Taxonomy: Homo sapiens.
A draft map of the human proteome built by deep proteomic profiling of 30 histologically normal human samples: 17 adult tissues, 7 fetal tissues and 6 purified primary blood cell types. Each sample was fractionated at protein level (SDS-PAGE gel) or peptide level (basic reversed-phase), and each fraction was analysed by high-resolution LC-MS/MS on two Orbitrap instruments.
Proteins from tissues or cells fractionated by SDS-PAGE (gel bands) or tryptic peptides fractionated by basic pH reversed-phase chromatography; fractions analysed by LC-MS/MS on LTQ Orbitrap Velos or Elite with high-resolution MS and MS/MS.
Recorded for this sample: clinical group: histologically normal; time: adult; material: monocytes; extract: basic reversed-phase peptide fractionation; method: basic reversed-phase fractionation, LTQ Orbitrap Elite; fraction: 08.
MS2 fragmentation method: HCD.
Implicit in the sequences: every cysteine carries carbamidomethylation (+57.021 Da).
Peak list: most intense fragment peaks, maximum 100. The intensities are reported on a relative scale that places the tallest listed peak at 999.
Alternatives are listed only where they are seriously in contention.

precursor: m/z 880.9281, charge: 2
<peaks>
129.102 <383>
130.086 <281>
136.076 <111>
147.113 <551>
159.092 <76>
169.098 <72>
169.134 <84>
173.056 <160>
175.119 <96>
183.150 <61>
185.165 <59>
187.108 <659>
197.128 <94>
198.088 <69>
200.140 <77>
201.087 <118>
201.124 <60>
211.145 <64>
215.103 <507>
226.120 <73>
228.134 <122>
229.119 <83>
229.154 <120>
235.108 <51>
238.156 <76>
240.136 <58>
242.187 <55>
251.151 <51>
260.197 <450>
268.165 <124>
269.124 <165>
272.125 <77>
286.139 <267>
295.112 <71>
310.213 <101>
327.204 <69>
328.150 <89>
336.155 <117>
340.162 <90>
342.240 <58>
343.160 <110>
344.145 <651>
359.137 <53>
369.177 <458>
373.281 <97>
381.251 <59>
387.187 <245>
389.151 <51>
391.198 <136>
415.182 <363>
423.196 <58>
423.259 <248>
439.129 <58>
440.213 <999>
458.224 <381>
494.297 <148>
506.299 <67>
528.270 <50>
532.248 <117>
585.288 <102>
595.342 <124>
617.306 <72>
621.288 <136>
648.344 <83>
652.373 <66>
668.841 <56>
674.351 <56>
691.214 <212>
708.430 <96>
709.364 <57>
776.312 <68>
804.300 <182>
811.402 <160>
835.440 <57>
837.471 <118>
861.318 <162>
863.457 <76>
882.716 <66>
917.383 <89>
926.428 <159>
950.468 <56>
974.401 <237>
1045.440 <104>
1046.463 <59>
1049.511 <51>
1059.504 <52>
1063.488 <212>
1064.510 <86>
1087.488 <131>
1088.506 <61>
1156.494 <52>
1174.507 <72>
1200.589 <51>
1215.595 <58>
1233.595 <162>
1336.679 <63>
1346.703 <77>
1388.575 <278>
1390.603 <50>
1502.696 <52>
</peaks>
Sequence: DVEALGLHDYCDIIK
Conf.: secure
PTMs: only the fixed ones | Calculated mass: 1759.8451 Da | Species: Homo sapiens
Peak labels: y1-H2O = 129.102, y1-NH3 = 130.086, immonium Y = 136.076, y1 = 147.113, a2 = 187.108, b2 = 215.103, y2-H2O = 242.187, y2 = 260.197, b3 = 344.145, y3 = 373.281, a4 = 387.187, CDI internal = 389.151, b4 = 415.182, GLHD internal = 423.196, DYC internal = 439.129, b5 = 528.270, y8^2+ = 532.248, b6 = 585.288, y10^2+ = 617.306, y5 = 648.344, y12^2+ = 709.364, y6 = 811.402, b8 = 835.440, y7 = 926.428, b9 = 950.468, y8-NH3 = 1046.463, y8 = 1063.488, y10-H2O = 1215.595, y10 = 1233.595, b12 = 1388.575